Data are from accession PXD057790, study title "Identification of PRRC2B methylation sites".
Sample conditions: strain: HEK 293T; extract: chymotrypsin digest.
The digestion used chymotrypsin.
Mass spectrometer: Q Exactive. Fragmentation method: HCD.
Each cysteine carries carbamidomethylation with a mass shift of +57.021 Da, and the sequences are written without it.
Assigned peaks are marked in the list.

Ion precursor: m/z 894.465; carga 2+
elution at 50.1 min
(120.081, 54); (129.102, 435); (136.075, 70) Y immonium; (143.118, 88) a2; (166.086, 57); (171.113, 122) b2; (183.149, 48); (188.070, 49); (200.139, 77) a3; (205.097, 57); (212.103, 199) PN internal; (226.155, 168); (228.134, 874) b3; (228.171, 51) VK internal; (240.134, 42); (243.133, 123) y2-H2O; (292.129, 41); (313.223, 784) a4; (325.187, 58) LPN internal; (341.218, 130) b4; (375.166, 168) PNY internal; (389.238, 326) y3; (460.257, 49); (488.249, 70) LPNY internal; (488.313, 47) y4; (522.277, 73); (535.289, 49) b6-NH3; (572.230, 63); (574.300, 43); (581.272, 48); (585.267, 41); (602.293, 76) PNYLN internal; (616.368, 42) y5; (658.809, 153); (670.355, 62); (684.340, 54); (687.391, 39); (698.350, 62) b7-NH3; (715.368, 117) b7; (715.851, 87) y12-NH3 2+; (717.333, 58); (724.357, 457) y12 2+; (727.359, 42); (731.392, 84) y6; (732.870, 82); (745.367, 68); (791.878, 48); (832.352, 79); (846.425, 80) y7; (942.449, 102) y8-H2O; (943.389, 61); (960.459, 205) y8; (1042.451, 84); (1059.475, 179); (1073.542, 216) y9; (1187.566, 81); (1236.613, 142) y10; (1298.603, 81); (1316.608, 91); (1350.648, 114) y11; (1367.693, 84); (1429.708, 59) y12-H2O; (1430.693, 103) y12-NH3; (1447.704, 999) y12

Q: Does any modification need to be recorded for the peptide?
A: No reportable modification.

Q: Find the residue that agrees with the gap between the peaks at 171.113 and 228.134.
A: Observed difference: 57.021. Matching residue: glycine (G). Residue mass: 57.021.

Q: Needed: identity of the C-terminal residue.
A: L/I (leucine or isoleucine).

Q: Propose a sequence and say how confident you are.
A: IGGLPNYLNDDQVKEL, probability 0.99

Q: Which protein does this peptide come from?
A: Splicing factor U2AF 65 kDa subunit (U2AF2, P26368), residues 263 to 278.

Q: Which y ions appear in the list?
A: y3, y4, y5, y6, y7, y8, y9, y10, y11 and y12.

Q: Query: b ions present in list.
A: b2, b3, b4 and b7.

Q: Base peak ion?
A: mz=1447.704; ion=y12; description=the last 12 residues (PNYLNDDQVKEL), charge 1+